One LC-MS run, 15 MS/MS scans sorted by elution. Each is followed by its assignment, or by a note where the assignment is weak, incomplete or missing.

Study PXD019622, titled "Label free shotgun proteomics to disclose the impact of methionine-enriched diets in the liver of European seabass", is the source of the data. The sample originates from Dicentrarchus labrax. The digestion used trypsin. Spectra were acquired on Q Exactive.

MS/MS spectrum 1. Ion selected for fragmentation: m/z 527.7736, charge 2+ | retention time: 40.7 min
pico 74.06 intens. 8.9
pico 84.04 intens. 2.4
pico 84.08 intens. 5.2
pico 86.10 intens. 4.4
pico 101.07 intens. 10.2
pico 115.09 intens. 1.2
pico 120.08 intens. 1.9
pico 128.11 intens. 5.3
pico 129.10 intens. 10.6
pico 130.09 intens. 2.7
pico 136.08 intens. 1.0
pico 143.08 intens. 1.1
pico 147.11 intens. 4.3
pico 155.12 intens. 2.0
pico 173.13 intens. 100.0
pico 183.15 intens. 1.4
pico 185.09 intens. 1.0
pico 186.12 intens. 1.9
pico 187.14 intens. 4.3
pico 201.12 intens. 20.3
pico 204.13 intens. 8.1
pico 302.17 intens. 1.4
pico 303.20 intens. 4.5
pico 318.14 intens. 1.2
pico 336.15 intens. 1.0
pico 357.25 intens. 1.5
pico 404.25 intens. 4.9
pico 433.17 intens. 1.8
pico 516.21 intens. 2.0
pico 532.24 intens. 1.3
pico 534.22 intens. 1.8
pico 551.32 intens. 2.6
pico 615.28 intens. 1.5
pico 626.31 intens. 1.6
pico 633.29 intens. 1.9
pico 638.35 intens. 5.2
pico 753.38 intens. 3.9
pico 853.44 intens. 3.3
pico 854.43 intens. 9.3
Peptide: TVTQHANGAR
Estimated confidence: uncertain, 60%
Peaks accounted for: 753.38 = y7; 854.43 = y8; 201.12 = b2; 302.17 = b3; 74.06 = a1; 173.13 = a2; 84.04 = immonium Q-NH3; 101.07 = immonium Q

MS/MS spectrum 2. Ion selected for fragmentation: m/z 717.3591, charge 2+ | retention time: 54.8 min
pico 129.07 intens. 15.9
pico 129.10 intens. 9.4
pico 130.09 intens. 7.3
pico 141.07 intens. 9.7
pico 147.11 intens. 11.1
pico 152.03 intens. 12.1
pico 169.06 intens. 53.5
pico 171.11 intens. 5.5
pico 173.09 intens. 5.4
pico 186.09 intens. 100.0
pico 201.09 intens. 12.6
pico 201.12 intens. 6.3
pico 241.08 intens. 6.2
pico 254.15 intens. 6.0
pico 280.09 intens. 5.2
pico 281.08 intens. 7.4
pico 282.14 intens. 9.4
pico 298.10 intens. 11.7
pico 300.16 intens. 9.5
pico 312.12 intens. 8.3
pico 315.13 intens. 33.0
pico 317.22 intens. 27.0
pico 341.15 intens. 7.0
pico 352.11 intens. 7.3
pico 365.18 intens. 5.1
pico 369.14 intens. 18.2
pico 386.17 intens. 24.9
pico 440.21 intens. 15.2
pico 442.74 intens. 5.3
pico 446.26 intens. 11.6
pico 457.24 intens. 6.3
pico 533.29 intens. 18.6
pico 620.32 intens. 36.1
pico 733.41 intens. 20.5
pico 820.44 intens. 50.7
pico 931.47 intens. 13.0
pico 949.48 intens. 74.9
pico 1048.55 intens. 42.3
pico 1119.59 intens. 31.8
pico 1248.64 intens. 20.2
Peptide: GQEAVESLSSEGLK
Estimated confidence: secure, 99%
Monoisotopic mass: 1432.7046 Da
Stretches of unproven order: G1-Q2, G12-L13
Peaks accounted for: 147.11 = y1; 317.22 = y3; 446.26 = y4; 533.29 = y5; 620.32 = y6; 733.41 = y7; 820.44 = y8; 949.48 = y9; 1048.55 = y10; 1119.59 = y11; 1248.64 = y12; 186.09 = b2; 315.13 = b3; 386.17 = b4; 129.10 = y1-H2O; 130.09 = y1-NH3; 931.47 = y9-H2O; 169.06 = b2-NH3; 298.10 = b3-NH3; 369.14 = b4-NH3; 171.11 = internal AV; 173.09 = internal EA-CO; 201.09 = internal EA; 201.12 = internal SL; 282.14 = internal EAV-H2O; 300.16 = internal EAV

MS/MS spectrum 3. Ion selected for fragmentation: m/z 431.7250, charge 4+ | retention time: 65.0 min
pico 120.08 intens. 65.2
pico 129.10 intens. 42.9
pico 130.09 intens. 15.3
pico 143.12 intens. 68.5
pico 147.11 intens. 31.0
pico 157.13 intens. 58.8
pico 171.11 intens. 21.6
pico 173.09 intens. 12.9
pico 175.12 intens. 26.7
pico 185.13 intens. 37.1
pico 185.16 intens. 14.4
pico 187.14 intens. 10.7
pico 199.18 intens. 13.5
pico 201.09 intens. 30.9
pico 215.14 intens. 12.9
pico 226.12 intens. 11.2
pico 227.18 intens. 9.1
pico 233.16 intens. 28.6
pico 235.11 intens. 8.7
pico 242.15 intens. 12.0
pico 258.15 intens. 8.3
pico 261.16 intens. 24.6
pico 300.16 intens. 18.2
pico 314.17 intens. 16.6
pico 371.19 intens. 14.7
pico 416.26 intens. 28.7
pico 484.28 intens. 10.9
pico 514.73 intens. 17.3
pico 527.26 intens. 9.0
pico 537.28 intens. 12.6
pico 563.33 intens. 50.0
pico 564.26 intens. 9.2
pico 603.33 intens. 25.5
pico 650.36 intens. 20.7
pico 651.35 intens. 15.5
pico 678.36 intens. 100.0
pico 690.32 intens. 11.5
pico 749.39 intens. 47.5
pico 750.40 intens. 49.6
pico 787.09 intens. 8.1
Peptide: GLAELLVGGSHYHENK
Estimated confidence: secure, 99%
Monoisotopic mass: 1722.8689 Da
Stretches of unproven order: G1-L2, G8-H11, H13-E14
Peaks accounted for: 147.11 = y1; 261.16 = y2; 527.26 = y4; 690.32 = y5; 514.73 = y9 2+; 564.26 = y10 2+; 171.11 = b2; 242.15 = b3; 371.19 = b4; 484.28 = b5; 129.10 = y1-H2O; 130.09 = y1-NH3; 143.12 = a2; 314.17 = internal LAE

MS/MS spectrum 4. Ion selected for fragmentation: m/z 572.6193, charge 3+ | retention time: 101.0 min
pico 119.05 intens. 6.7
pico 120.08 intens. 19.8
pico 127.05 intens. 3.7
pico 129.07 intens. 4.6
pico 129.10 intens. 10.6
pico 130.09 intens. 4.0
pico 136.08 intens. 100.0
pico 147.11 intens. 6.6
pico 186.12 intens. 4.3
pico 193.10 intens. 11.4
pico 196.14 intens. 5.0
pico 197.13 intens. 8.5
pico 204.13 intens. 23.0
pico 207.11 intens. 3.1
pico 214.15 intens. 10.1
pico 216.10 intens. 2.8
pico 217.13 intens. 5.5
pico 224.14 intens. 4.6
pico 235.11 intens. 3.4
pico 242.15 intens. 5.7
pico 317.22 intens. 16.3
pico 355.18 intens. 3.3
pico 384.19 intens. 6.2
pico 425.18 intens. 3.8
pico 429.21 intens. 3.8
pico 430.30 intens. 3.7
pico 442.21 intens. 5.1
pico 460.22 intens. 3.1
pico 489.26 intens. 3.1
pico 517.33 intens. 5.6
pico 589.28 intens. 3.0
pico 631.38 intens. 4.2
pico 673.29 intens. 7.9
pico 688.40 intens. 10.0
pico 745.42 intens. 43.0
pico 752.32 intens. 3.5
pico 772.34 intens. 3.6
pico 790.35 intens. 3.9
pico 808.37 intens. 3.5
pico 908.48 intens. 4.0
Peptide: QIMSFGSGYGGNSLLGK
Estimated confidence: secure, 99%
Monoisotopic mass: 1714.8349 Da
Stretches of unproven order: Q1-I2, M3-S4, F5-G8
Peaks accounted for: 147.11 = y1; 204.13 = y2; 317.22 = y3; 430.30 = y4; 517.33 = y5; 631.38 = y6; 688.40 = y7; 745.42 = y8; 908.48 = y9; 242.15 = b2; 460.22 = b4; 808.37 = b8; 129.10 = y1-H2O; 130.09 = y1-NH3; 186.12 = y2-H2O; 224.14 = b2-H2O; 355.18 = b3-H2O; 442.21 = b4-H2O; 589.28 = b5-H2O; 790.35 = b8-H2O; 214.15 = a2; 207.11 = internal SF-CO; 235.11 = internal SF; 120.08 = immonium F; 136.08 = immonium Y

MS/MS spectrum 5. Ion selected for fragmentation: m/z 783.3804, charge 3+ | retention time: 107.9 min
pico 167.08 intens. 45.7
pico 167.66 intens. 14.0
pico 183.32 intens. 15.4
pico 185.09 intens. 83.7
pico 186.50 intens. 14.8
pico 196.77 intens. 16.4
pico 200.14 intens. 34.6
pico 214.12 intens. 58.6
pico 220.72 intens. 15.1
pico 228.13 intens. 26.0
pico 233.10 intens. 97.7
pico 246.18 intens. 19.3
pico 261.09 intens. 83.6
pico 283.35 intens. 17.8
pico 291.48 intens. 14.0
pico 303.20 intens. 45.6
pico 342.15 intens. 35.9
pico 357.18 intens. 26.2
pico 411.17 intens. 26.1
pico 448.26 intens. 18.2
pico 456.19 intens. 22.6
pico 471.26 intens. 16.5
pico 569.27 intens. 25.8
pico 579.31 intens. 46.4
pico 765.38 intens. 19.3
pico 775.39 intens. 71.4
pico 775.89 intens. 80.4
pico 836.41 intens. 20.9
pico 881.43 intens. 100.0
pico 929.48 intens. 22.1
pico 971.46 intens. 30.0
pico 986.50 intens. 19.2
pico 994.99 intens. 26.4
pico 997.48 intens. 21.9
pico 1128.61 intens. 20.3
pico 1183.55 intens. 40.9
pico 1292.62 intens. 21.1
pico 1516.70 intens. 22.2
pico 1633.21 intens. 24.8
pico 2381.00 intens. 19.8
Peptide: EMVNLPDTRPEMVAADFEGVK
Estimated confidence: secure, 99%
Monoisotopic mass: 2347.1188 Da
Stretches of unproven order: E1-M2, N4-L5, P6-D7, T8-R9, P10-V13, A15-D16, F17-E18, V20-K21
Peaks accounted for: 246.18 = y2; 303.20 = y3; 579.31 = y5; 765.38 = y7; 836.41 = y8; 1292.62 = y12; 775.39 = y14 2+; 881.43 = y16 2+; 994.99 = y18 2+; 261.09 = b2; 342.15 = b3-H2O; 456.19 = b4-H2O; 569.27 = b5-H2O; 233.10 = a2; 200.14 = internal NL-CO; 214.12 = internal VN; 228.13 = internal NL; 357.18 = internal VAAD; 775.89 = y14 2+ M+1

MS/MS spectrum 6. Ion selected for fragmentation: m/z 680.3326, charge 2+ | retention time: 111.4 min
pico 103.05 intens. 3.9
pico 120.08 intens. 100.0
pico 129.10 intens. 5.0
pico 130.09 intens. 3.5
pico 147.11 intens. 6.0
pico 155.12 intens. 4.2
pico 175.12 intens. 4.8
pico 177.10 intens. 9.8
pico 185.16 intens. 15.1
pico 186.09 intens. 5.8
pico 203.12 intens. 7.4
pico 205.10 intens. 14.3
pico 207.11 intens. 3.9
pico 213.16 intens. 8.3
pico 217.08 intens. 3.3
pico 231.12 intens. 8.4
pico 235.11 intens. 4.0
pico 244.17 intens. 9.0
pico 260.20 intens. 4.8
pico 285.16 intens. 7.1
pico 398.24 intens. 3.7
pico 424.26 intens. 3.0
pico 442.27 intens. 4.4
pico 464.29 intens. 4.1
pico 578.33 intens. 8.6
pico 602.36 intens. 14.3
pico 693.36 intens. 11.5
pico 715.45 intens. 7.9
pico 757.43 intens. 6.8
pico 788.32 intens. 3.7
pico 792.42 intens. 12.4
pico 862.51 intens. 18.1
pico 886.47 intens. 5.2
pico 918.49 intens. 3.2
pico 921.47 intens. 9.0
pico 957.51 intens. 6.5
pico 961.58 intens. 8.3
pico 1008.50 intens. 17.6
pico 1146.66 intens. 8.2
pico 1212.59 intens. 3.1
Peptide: FGFSEVDNGFLK
Estimated confidence: secure, 99%
Monoisotopic mass: 1358.6507 Da
Stretches of unproven order: G9-F10
Peaks accounted for: 147.11 = y1; 260.20 = y2; 464.29 = y4; 578.33 = y5; 693.36 = y6; 792.42 = y7; 921.47 = y8; 1008.50 = y9; 1212.59 = y11; 205.10 = b2; 129.10 = y1-H2O; 130.09 = y1-NH3; 177.10 = a2; 207.11 = internal FS-CO; 217.08 = internal SE; 235.11 = internal FS; 120.08 = immonium F

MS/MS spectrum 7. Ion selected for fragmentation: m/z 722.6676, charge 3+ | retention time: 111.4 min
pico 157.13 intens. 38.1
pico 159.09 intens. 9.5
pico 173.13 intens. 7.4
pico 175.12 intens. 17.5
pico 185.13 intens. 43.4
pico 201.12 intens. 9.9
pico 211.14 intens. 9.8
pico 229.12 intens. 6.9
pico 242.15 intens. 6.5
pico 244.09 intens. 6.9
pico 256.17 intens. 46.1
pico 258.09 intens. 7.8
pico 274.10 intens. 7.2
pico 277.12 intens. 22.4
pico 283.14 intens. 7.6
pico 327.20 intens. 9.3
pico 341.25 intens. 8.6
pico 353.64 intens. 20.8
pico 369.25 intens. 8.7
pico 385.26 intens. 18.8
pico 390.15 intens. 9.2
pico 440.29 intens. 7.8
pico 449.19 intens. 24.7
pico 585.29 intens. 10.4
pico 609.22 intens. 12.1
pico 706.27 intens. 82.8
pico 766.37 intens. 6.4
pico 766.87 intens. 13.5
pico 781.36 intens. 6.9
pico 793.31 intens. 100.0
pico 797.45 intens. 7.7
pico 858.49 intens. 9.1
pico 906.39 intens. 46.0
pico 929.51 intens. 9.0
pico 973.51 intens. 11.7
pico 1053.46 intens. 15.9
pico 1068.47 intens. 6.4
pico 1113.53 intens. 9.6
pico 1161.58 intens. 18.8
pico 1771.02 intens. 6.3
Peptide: AIAIASDLDDQFISPC[+57.0215]GGC[+57.0215]R
Estimated confidence: secure, 99%
Monoisotopic mass: 2164.9881 Da
Stretches of unproven order: A1-I2, S6-Q11, G17-C19
Peaks accounted for: 175.12 = y1; 449.19 = y4; 609.22 = y5; 706.27 = y6; 353.64 = y6 2+; 793.31 = y7; 906.39 = y8; 1053.46 = y9; 185.13 = b2; 256.17 = b3; 369.25 = b4; 440.29 = b5; 1113.53 = b11; 157.13 = a2; 341.25 = a4; 173.13 = internal IS-CO; 201.12 = internal IS; 229.12 = internal DL; 244.09 = internal DQ; 258.09 = internal PC[+57.0215]; 274.10 = internal ASD
Probable second peptide in the scan: LGIGMDTC[+57.0215]VIPLR, charge 2, m/z 722.89; its peaks: 385.26 = y3; 858.49 = y7; 973.51 = y8; 1161.58 = y10

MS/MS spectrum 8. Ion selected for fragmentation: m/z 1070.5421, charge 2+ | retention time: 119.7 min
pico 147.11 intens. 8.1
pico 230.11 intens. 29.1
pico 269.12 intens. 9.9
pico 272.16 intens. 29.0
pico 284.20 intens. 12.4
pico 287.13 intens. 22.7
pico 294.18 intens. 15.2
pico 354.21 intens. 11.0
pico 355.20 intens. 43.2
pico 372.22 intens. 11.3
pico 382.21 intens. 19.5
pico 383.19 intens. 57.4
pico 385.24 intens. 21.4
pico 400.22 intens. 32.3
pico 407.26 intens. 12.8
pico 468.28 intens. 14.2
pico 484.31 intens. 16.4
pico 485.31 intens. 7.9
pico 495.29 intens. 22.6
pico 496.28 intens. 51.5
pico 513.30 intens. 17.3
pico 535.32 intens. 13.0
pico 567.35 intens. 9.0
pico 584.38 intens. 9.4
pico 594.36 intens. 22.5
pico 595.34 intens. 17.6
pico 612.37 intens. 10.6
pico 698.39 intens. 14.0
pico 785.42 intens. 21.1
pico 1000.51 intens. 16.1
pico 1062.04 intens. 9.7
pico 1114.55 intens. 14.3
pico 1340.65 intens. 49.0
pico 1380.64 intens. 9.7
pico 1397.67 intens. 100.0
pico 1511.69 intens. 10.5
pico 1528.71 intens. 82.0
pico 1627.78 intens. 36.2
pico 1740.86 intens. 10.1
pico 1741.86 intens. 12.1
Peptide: QTGLLVMGPENSQSYQLFK
Estimated confidence: secure, 99%
Monoisotopic mass: 2139.0670 Da
Stretches of unproven order: Q1-T2, P9-E10, S12-Q13
Peaks accounted for: 147.11 = y1; 294.18 = y2; 407.26 = y3; 535.32 = y4; 698.39 = y5; 785.42 = y6; 1000.51 = y8; 1114.55 = y9; 1340.65 = y11; 1397.67 = y12; 1528.71 = y13; 1627.78 = y14; 1740.86 = y15; 230.11 = b2; 287.13 = b3; 400.22 = b4; 513.30 = b5; 612.37 = b6; 1380.64 = y12-NH3; 1511.69 = y13-NH3; 269.12 = b3-H2O; 382.21 = b4-H2O; 383.19 = b4-NH3; 495.29 = b5-H2O; 496.28 = b5-NH3; 594.36 = b6-H2O; 595.34 = b6-NH3; 372.22 = a4; 485.31 = a5; 584.38 = a6; 1062.04 = prec-NH3 2+; 272.16 = internal TGL; 284.20 = internal GLL; 385.24 = internal TGLL; 1741.86 = y15 M+1

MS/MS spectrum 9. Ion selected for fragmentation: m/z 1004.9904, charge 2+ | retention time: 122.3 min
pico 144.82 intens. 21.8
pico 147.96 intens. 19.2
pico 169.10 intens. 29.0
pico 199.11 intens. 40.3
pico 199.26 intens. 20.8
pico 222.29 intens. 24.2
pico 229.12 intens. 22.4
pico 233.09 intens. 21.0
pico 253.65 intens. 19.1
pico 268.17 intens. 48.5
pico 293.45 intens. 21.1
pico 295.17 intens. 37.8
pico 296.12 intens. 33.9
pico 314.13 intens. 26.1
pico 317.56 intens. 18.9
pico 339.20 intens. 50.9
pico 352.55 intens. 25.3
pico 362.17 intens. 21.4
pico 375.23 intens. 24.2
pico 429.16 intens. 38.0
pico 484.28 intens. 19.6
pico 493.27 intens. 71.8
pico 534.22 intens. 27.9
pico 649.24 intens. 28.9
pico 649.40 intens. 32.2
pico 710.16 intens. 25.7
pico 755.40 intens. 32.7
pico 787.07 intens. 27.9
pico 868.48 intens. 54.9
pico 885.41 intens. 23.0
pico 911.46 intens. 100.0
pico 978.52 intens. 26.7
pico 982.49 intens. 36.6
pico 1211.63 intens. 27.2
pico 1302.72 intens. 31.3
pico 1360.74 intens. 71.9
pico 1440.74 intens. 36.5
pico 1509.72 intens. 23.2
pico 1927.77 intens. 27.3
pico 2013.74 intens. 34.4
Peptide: YGPTDDPSVVEKDLPTYL
Estimated confidence: probable, 90%
Monoisotopic mass: 2007.9677 Da
Stretches of unproven order: Y1-D5, P7-V10, E11-L14, P15-T16, Y17-L18
Peaks accounted for: 295.17 = y2; 493.27 = y4; 978.52 = y8; 1360.74 = y12; 534.22 = b5; 649.24 = b6; 296.12 = internal PTD-H2O; 314.13 = internal PTD; 362.17 = internal PTY; 429.16 = internal PTDD

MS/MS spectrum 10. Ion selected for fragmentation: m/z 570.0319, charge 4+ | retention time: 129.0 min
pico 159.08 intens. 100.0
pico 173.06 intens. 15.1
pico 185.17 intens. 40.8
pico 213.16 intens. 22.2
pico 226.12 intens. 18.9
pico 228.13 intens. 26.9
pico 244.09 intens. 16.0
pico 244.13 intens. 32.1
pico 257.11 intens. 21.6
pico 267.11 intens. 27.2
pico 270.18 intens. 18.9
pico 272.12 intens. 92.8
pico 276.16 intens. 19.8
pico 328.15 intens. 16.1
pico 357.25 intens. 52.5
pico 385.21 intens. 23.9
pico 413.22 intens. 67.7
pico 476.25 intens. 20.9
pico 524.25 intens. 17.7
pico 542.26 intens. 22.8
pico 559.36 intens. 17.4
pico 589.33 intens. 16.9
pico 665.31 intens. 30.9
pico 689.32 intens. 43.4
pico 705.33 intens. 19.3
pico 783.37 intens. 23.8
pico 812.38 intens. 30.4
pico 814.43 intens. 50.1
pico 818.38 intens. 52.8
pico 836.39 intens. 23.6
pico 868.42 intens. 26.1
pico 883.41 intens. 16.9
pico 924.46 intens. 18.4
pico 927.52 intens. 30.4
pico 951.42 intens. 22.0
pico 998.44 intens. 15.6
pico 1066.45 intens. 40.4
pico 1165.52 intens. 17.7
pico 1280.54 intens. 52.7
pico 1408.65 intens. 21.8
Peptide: SADGVLVAGVKDVDDFFEHEK
Estimated confidence: secure, 99%
Monoisotopic mass: 2276.0961 Da
Stretches of unproven order: S1-A2, D3-V5, L6-V7, A8-V10, E20-K21
Peaks accounted for: 276.16 = y2; 413.22 = y3; 542.26 = y4; 689.32 = y5; 836.39 = y6; 951.42 = y7; 1066.45 = y8; 1165.52 = y9; 1280.54 = y10; 1408.65 = y11; 818.38 = y14 2+; 924.46 = y16 2+; 159.08 = b2; 524.25 = y4-H2O; 173.06 = internal DG; 185.17 = internal VL-CO; 213.16 = internal VL; 228.13 = internal VAG; 244.09 = internal ADG; 244.13 = internal KD; 267.11 = internal EH; 270.18 = internal GVL; 272.12 = internal DGV; 385.21 = internal DGVL

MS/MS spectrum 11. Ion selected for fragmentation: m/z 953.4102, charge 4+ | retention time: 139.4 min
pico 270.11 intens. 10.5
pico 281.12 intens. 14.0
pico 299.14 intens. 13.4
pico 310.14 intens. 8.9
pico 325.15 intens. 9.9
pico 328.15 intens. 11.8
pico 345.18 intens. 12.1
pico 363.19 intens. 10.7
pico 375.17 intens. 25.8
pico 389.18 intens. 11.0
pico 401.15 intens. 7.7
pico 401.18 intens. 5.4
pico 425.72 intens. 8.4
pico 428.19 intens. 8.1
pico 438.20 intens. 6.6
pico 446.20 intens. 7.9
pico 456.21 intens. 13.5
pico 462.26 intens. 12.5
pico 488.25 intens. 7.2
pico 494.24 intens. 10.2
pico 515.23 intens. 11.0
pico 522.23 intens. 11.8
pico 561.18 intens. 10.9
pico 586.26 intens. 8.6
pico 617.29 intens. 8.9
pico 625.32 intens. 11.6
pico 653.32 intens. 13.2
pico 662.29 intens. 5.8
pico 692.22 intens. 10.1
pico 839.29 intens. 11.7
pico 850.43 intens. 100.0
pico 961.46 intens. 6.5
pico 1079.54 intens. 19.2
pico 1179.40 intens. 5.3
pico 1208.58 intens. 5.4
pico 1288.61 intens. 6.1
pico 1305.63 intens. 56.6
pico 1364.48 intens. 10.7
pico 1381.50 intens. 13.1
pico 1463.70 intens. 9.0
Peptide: DGPMC[+57.0215]MFDNQGGAPNYFPNSFSAPETQPQYVESK
Estimated confidence: probable, 90%
Monoisotopic mass: 3809.6072 Da
Stretches of unproven order: D1-P3, D8-A13, P14-F21, S22-A23, T26-Q27, P28-Q29, E32-K34
Peaks accounted for: 363.19 = y3; 462.26 = y4; 625.32 = y5; 850.43 = y7; 425.72 = y7 2+; 1079.54 = y9; 1208.58 = y10; 1305.63 = y11; 653.32 = y11 2+; 1463.70 = y13; 270.11 = b3; 401.15 = b4; 561.18 = b5; 692.22 = b6; 839.29 = b7; 1381.50 = b13; 345.18 = y3-H2O; 961.46 = y8-NH3; 1288.61 = y11-NH3; 1179.40 = b10-NH3; 1364.48 = b13-NH3; 281.12 = internal PNS-H2O; 299.14 = internal PNS; 310.14 = internal PET-H2O; 328.15 = internal PET; 375.17 = internal PNY; 389.18 = internal PQY; 446.20 = internal APNY; 456.21 = internal PETQ; 488.25 = internal PQYV; 522.23 = internal PNYF; 617.29 = internal PQYVE

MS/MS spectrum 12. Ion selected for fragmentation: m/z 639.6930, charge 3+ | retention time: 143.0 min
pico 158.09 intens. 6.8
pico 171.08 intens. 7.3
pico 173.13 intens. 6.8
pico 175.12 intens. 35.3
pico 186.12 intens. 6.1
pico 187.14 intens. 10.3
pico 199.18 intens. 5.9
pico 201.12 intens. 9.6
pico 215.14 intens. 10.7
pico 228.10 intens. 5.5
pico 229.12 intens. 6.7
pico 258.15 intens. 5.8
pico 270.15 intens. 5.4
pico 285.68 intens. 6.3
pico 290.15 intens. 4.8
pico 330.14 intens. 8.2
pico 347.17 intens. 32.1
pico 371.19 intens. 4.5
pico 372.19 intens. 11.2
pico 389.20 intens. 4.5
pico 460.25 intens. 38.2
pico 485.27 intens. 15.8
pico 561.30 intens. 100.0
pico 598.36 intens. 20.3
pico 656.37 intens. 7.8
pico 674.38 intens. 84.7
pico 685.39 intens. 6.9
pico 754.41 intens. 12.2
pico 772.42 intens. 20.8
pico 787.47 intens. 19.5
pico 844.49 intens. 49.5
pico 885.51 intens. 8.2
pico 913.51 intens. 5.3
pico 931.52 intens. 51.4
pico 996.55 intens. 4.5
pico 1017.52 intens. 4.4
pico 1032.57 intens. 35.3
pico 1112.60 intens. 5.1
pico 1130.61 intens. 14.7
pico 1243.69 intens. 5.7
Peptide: AGKDLISSLTSGLLTIGDR
Estimated confidence: secure, 99%
Monoisotopic mass: 1916.0579 Da
Stretches of unproven order: A1-D4
Peaks accounted for: 175.12 = y1; 290.15 = y2; 347.17 = y3; 460.25 = y4; 561.30 = y5; 674.38 = y6; 787.47 = y7; 844.49 = y8; 931.52 = y9; 1032.57 = y10; 372.19 = b4; 485.27 = b5; 598.36 = b6; 685.39 = b7; 772.42 = b8; 885.51 = b9; 1130.61 = b12; 1243.69 = b13; 158.09 = y1-NH3; 330.14 = y3-NH3; 656.37 = y6-H2O; 913.51 = y9-H2O; 754.41 = b8-H2O; 1112.60 = b12-H2O; 173.13 = internal IS-CO; 186.12 = internal GK; 187.14 = internal LT-CO; 201.12 = internal IS; 215.14 = internal LT; 229.12 = internal DL; 258.15 = internal SGL; 389.20 = internal SSLT

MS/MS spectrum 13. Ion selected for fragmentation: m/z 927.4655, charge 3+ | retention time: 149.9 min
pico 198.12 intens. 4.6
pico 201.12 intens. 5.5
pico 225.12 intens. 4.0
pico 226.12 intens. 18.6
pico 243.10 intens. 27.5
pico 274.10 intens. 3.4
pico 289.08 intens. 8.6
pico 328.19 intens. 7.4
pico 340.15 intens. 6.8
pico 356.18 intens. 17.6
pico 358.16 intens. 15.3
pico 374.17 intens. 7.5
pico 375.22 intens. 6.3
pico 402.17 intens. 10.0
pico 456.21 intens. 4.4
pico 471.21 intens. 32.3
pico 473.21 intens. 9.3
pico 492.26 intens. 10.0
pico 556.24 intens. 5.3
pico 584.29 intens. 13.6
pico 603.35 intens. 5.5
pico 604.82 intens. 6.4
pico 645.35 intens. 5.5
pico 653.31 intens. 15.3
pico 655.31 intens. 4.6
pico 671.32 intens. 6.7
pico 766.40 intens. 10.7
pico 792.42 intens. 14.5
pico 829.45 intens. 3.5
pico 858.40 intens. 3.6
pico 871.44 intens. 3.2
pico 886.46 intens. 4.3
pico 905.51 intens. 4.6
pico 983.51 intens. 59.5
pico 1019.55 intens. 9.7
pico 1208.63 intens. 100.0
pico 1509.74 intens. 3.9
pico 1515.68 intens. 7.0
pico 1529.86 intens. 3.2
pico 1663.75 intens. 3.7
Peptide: [+42.0106]-AELDLSLSDALTDSVPQPGPESLVER
Estimated confidence: probable, 90%
Monoisotopic mass: 2779.3763 Da
Stretches of unproven order: A1-E2, L7-S8, D9-T12, D13-V15, P16-Q17, P20-E21, S22-R26
Peaks accounted for: 603.35 = y5; 829.45 = y7; 886.46 = y8; 983.51 = y9; 492.26 = y9 2+; 1208.63 = y11; 604.82 = y11 2+; 1509.74 = y14; 243.10 = b2; 356.18 = b3; 471.21 = b4; 584.29 = b5; 671.32 = b6; 871.44 = b8; 653.31 = b6-H2O; 766.40 = b7-H2O; 328.19 = a3; 198.12 = internal PQ-CO; 201.12 = internal LS; 226.12 = internal PQ; 274.10 = internal SDA; 340.15 = internal ELD-H2O; 358.16 = internal ELD

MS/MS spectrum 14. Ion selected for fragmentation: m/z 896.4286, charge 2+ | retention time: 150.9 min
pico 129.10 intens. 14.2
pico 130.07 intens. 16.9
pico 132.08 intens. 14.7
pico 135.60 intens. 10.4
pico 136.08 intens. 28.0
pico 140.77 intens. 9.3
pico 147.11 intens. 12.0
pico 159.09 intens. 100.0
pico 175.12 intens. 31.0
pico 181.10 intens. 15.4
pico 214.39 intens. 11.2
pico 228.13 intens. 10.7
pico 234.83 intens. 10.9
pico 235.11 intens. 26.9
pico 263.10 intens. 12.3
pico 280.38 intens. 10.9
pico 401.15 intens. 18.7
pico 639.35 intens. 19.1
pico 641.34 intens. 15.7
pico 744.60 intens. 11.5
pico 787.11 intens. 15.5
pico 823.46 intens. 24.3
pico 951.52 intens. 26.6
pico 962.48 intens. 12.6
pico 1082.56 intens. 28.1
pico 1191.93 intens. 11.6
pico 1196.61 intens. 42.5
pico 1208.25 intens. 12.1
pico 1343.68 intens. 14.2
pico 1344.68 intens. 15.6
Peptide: DFWFNMQALTSYLR
Estimated confidence: secure, 99%
Monoisotopic mass: 1790.8450 Da
Stretches of unproven order: D1-F2, A8-L9, T10-L13
Peaks accounted for: 175.12 = y1; 639.35 = y5; 823.46 = y7; 951.52 = y8; 1082.56 = y9; 1196.61 = y10; 1343.68 = y11; 263.10 = b2; 235.11 = a2; 136.08 = immonium Y; 159.09 = immonium W; 1344.68 = y11 M+1

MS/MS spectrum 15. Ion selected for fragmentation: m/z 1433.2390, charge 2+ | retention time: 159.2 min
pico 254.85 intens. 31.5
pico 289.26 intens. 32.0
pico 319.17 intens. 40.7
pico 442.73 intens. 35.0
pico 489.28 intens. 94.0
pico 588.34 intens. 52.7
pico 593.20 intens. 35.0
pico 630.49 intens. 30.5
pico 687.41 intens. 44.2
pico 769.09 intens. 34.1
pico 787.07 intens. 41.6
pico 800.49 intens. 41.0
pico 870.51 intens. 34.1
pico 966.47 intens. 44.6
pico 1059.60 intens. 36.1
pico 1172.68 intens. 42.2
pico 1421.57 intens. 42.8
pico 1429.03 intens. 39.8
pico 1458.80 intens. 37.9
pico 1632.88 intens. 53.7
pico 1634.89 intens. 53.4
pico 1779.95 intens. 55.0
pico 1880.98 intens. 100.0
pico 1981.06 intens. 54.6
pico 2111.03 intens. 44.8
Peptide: LQWTGNWVTFLDTMLQMIVVGLSGR
Estimated confidence: probable, 90%
Monoisotopic mass: 2864.4717 Da
Stretches of unproven order: L1-V8, L11-M14, Q16-M17, G21-L22, S23-R25
Peaks accounted for: 319.17 = y3; 489.28 = y5; 588.34 = y6; 687.41 = y7; 800.49 = y8; 1059.60 = y10; 1172.68 = y11; 1632.88 = y15; 1779.95 = y16; 1880.98 = y17